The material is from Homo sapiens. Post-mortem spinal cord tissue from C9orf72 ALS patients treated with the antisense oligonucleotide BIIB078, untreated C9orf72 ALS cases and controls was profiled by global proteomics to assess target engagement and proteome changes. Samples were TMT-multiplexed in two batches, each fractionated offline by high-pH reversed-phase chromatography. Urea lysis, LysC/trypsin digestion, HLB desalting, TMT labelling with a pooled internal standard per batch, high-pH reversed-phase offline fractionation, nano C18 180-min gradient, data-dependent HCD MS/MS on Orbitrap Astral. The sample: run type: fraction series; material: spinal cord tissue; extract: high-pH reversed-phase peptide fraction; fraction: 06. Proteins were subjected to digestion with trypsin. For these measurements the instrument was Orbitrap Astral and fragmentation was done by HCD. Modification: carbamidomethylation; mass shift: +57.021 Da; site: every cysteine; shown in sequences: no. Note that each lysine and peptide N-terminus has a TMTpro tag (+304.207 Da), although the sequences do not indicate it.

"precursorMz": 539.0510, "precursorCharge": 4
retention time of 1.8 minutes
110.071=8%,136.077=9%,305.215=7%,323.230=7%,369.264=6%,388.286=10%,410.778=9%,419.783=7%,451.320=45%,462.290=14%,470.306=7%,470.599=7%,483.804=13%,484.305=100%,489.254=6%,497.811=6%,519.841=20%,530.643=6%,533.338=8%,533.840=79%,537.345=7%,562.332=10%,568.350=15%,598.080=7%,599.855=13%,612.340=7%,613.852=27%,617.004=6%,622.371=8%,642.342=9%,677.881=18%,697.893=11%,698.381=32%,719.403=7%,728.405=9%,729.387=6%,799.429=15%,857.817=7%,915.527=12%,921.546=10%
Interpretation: KTEVCQTCSK (confidence 99%)
Mods: only the fixed ones
Formula: C72[13C]21H160N18[15N]6O28S2
Mass error: -2.5 ppm
Backbone bonds with an ion: 8 of 9
Protein: Pre-mRNA-splicing factor RBM22 (RBM22, Q9NW64)
Taxon: Homo sapiens
Annotated peaks: whole tag (305.22) | b1++ (369.26) | b2-H2O++ (410.78) | b2++ (419.78) | y1+ (451.32) | b3++ (484.31) | b4++ (533.84) | b5++ (613.85) | b6++ (677.88) | y3+ (698.38) | b7-H2O++ (719.40) | b7++ (728.41) | y4+ (799.43)